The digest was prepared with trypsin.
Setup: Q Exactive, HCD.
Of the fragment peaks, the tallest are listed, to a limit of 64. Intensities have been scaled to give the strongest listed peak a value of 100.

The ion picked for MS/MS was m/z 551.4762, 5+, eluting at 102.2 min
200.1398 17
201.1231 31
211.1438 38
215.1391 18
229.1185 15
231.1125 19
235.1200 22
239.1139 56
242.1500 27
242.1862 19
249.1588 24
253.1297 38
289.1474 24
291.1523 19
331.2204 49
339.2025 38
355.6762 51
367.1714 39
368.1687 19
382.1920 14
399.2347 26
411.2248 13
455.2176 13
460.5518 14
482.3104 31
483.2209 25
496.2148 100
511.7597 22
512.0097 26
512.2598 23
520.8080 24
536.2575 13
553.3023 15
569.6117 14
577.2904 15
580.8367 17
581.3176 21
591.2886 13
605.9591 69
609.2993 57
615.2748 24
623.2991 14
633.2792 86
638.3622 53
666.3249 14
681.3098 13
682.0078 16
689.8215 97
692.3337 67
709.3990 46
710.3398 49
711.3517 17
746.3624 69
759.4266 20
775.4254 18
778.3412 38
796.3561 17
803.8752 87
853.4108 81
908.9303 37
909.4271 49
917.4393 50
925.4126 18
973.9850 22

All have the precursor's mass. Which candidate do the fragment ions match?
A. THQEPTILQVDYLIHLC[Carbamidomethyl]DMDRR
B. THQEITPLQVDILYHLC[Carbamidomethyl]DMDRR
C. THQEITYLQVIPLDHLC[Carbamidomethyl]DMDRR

It is B, THQEITPLQVDILYHLC[Carbamidomethyl]DMDRR.

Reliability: 0.99
Annotation: y2 +RR = 331.22, y4 +MD = 577.29, y4++ = 289.15, y7++ +LC[Carbamidomethyl]D = 483.22, y8+++ +H = 368.17, y9++ +Y = 633.28, y10++ +L = 689.82, y11++ +I = 746.36, y12++ +D = 803.88, y12+++ = 536.26, y13++ +V = 853.41, y14++ +Q = 917.44, y15++ +L = 973.99, y16+++ +P = 682.01, b2 +TH = 239.11, b3 +Q = 367.17, b4 +E = 496.21, b5 +I = 609.30, b6 +T = 710.34, b6++ = 355.68, y10-NH3++ = 681.31, y14-NH3++ = 908.93, b5-H2O = 591.29, b6-H2O = 692.33, internal DI-CO = 201.12, internal PL = 211.14, internal IT = 215.14, internal DI = 229.12, internal LQ = 242.15, internal PLQ = 339.20, internal PLQVD = 553.30, y14-NH3++ 13C = 909.43